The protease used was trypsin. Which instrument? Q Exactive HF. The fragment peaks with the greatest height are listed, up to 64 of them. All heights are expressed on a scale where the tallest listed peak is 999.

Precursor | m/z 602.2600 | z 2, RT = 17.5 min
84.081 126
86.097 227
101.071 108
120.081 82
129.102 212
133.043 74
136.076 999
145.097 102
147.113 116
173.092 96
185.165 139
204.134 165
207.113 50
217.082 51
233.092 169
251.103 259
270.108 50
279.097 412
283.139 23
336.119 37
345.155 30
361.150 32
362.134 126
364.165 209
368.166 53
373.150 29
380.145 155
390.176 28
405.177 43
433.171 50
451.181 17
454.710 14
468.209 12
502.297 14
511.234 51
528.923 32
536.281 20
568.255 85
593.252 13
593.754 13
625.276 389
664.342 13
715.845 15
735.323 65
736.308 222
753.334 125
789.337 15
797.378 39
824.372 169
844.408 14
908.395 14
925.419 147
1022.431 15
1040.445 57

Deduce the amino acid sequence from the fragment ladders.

In neutral form, the 2+ precursor at m/z 602.2600 has a mass of 1202.505 Da.

From a start of water plus a proton (19.018), the y ions read from the C-terminal end:
y1 147.113: +128.095 = K
y2 204.134: +57.021 = G
y3 364.165: +160.031 = C(+57.02)
y4 511.234: +147.069 = F
y5 568.255: +57.021 = G
y6 625.276: +57.021 = G
y7 753.334: +128.058 = Q
y8 824.372: +71.038 = A
y9 925.419: +101.047 = T
y10 1040.445: +115.026 = D
Remaining mass between the last y ion and MH+: 163.07 = Y

b ions: N-terminus first, starting mass one proton (1.007):
b2 279.097: +278.090 = a gap (could be D + Y, or F + M, or M + M(+15.99), in either order)
b3 380.145: +101.048 = T
b4 451.181: +71.036 = A

Sequence matched: YDTAQGGFC(+57.02)GK (theoretical mass 1202.503 Da).

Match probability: 99%
Ion assignments: 84.081 = immonium K-NH3, 101.071 = immonium Q, 120.081 = immonium F, 129.102 = y1-H2O, 133.043 = immonium C(cam), 136.076 = immonium Y, 145.097 = internal-TA-CO, 147.113 = y1, 173.092 = internal-TA, 204.134 = y2, 217.082 = internal-DT, 251.103 = a2, 279.097 = b2, 362.134 = b3-H2O, 364.165 = y3, 380.145 = b3, 390.176 = internal-QGGF, 433.171 = b4-H2O, 451.181 = b4, 511.234 = y4, 568.255 = y5, 593.252 = precursor-H2O++, 593.754 = precursor-H2O++ M+1, 625.276 = y6, 736.308 = y7-NH3, 753.334 = y7, 824.372 = y8, 908.395 = y9-NH3, 925.419 = y9, 1022.431 = y10-H2O, 1040.445 = y10